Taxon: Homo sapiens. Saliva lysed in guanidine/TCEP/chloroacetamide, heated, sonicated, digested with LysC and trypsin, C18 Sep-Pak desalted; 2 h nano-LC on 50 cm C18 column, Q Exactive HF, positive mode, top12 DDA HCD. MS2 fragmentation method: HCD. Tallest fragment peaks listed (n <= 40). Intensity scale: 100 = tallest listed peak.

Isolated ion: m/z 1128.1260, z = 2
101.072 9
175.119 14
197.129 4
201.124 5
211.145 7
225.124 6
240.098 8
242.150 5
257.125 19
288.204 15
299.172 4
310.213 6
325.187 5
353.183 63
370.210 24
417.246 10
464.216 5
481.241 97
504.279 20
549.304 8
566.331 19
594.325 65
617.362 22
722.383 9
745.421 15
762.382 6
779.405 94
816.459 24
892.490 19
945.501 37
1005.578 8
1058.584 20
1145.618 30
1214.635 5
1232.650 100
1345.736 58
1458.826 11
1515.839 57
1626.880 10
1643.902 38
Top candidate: QLQQIQGLISSIEAQLSELR selected as M+1
Confidence: 90%
Mods: none
Formula: C97H168N28O33
Bond coverage: 17 of 19
Source protein: Keratin, type I cytoskeletal 13 (KRT13, P13646)
Protein positions: 359-378
Precursor neutral mass: 2254.237 Da (M+1 peak)
Fragment matches: y_11 = 1232.650, b_4-NH3 = 481.241, b_7-NH3 = 779.405, b_5-NH3 = 594.325, b_3-NH3 = 353.183, y_12 = 1345.736, y_14 = 1515.839, y_15 = 1643.902, y_8 = 945.501, y_10 = 1145.618, y_7 = 816.459, b_3 = 370.210, y_5 = 617.362, y_9 = 1058.584, y_4 = 504.279, int(QQ) = 257.125, b_8-NH3 = 892.490, y_2 = 288.204, y_6 = 745.421, y_1 = 175.119, y_13 = 1458.826, y_3 = 417.246, y_15-NH3 = 1626.880, a_1 = 101.072, b_6-NH3 = 722.383, b_9-NH3 = 1005.578, b_2-NH3 = 225.124, b_2 = 242.150, int(IS) = 201.124, y_11-H2O = 1214.635, int(IQG) = 299.172